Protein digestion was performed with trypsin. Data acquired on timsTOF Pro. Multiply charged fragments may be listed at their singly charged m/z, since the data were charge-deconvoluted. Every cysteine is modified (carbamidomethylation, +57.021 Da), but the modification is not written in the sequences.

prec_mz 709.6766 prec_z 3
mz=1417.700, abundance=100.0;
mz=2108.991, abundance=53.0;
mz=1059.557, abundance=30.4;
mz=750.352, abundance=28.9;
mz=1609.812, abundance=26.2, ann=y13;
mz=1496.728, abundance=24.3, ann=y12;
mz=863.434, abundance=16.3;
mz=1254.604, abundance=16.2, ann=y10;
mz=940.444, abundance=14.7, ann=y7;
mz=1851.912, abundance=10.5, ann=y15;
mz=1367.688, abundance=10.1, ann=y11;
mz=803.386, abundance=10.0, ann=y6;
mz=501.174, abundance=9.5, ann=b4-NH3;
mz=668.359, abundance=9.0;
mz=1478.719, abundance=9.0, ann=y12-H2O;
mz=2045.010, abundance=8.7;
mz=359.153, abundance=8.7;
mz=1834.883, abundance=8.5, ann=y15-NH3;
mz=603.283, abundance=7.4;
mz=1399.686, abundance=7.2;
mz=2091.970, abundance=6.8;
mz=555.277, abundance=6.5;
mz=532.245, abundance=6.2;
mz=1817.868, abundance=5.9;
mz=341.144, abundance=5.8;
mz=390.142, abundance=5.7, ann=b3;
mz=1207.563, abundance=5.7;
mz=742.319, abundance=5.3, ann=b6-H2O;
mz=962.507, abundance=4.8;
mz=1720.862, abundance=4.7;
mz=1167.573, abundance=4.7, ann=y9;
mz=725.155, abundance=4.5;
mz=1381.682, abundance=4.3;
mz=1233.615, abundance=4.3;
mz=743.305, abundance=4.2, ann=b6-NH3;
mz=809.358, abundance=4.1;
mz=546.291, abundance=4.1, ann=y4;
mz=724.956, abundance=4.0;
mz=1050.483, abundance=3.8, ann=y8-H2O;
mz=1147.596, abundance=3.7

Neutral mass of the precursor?
The m/z less the proton mass (1.00728), all multiplied by 3, is 2126.008 Da.

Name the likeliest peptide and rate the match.
- QM(ox)NQIEISVQHEQLEER	confident, 99%